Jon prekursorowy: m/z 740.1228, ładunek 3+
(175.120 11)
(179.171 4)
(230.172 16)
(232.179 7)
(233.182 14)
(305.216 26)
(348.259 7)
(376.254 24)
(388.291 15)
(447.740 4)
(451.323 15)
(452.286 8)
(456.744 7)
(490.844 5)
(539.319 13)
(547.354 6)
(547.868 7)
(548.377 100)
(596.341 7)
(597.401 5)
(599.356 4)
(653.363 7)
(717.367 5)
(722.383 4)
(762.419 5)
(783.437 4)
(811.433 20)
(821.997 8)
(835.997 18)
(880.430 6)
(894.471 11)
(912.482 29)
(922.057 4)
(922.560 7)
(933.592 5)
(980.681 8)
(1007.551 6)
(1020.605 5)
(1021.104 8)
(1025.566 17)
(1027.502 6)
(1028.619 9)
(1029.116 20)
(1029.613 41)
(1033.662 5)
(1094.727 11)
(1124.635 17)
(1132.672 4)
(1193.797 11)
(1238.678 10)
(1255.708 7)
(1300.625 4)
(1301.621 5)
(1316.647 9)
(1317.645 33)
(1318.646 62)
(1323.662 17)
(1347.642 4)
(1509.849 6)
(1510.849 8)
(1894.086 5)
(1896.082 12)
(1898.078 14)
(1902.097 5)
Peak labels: 451.323 y1+ +K(+304.21) | 548.377 y2+ +P | 980.681 y3+ +K(+304.21) | 490.844 y3++ | 1094.727 y4+ +N | 547.868 y4++ | 1193.797 y5+ +V | 597.401 y5++ | 922.057 y12++ | 376.254 b1+ +(+304.21)-A | 539.319 b2+ +Y | 596.341 b3+ +G | 653.363 b4+ +G | 811.433 b6+ +SA | 912.482 b7+ +T | 1025.566 b8+ +I | 1124.635 b9+ +V | 1238.678 b10+ +N | 835.997 b11++ +K(+304.21) | 722.383 b5-H2O+ | 894.471 b7-H2O+ | 1007.551 b8-H2O+ | 348.259 a1+ | 783.437 a6+ | 547.354 internal NK(+304.21) | 305.216 whole tag | 922.560 y12++ isotope
Suggested sequence: (+304.21)-AYGGSATIVNK(+304.21)PK(+304.21)
Estimated confidence: 0.99
PTMs: a TMTpro tag on the N-terminus, a TMTpro tag on K11 and a TMTpro tag on K13 | Molecular formula: C82[13C]21H171N19[15N]6O27 | Calculated mass: 2217.3303 Da | Error: +7.3 ppm | Explained intensity: 50% | Backbone bonds with an ion: 11 of 12 | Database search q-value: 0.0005 | Protein's organism: Mus musculus | Neutral mass: 2217.347 Da
Likely also present: (+304.21)-FFYSQGAQAR, charge 2, m/z 739.90; its peaks: 175.120 y1+ | 599.356 b2+ | 717.367 y7+ | 762.419 b3+ | 880.430 y8+ | 1027.502 y9+

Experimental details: The sample material stems from Mus musculus. Experimental condition: run type: fraction series; material: hippocampus; fraction: 20. Peptides were produced with trypsin as the protease. Fragmentation was carried out by HCD, with Orbitrap Exploris 480 as the instrument.